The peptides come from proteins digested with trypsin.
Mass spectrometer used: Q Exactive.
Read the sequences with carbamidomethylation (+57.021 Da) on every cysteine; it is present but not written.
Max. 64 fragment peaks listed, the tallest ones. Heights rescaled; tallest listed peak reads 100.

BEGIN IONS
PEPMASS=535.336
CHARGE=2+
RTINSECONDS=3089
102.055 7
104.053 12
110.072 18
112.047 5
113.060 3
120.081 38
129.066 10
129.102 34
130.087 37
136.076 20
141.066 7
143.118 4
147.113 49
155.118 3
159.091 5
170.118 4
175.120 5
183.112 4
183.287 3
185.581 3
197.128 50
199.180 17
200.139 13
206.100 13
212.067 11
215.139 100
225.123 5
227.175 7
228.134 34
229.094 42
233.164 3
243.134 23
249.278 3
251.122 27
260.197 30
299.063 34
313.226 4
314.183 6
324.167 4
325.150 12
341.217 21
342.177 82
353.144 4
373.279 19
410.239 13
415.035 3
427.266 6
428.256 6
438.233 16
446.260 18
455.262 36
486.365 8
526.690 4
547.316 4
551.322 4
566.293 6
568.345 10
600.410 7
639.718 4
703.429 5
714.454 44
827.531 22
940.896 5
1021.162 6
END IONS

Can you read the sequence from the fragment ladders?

With m/z 535.336 and charge 2+, the precursor has a neutral mass of 1068.657 Da.

y series, read from the C-terminus, beginning at water plus a proton (19.018):
y1 147.113: +128.095 = K
y2 260.197: +113.084 = L/I
y3 373.279: +113.082 = L/I
y4 486.365: +113.086 = L/I
y5 600.410: +114.045 = N
y6 714.454: +114.044 = N
y7 827.531: +113.077 = L/I
How far from the last y ion to MH+? 242.13 = a mass that would fit E + L/I, or K + N

That gives [gap 242.13]LNNLLLK; these steps do not settle the rest. Read L as L or I.

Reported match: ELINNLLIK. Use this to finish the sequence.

The gap of 242.13 is EL, calculated 242.127.
Whole peptide: calculated 1068.654 Da, measured 1068.657.

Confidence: 99%
Interpreted peaks: a1 at 102.055, y1-H2O at 129.102, y1-NH3 at 130.087, y1 at 147.113, a2 at 215.139, b2-H2O at 225.123, b2 at 243.134, y2 at 260.197, LIN internal at 341.217, INN internal at 342.177, y3 at 373.279, LINN internal at 455.262, y4 at 486.365, b5-H2O at 566.293, y5 at 600.410, y6 at 714.454, y7 at 827.531